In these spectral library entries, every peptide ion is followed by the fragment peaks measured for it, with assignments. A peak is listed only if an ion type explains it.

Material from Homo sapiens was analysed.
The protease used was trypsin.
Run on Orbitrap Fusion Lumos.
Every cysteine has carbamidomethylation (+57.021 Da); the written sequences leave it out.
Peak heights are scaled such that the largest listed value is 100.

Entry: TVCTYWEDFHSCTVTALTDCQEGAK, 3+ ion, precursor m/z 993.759
129.102 9 y1-H2O
133.043 22 Imm-C(cam)
136.076 9 Imm-Y
147.113 9 y1
173.129 100 a2
201.123 48 b2
234.091 11 internal-CT-CO
262.086 15 internal-CT
275.172 21 y3
361.155 17 b3
386.205 14 y4-H2O
407.140 11 internal-CTY-H2O
425.149 12 internal-CTY
692.303 32 y6
807.336 15 y7
908.376 48 y8
1021.467 31 y9
1092.497 29 y10
1178.010 15 y20(2+)
1193.549 24 y11
1292.604 16 y12
1390.083 17 y23(2+)
Confidence in the match: very strong, 99%

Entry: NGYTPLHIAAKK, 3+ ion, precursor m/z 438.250
110.071 31 Imm-H
129.102 100 y1-H2O
130.086 46 y1-NH3
136.076 57 Imm-Y
147.113 48 y1
172.072 18 b2
275.207 12 y2
322.140 11 internal-GYT
334.216 29 y6(2+)
335.135 16 b3
348.203 24 internal-PLH
417.283 36 y4
449.251 14 internal-TPLH
489.809 43 y9(2+)
530.368 34 y5
603.363 18 internal-PLHIAA
667.424 38 y6
877.564 24 y8
Confidence in the match: very strong, 99%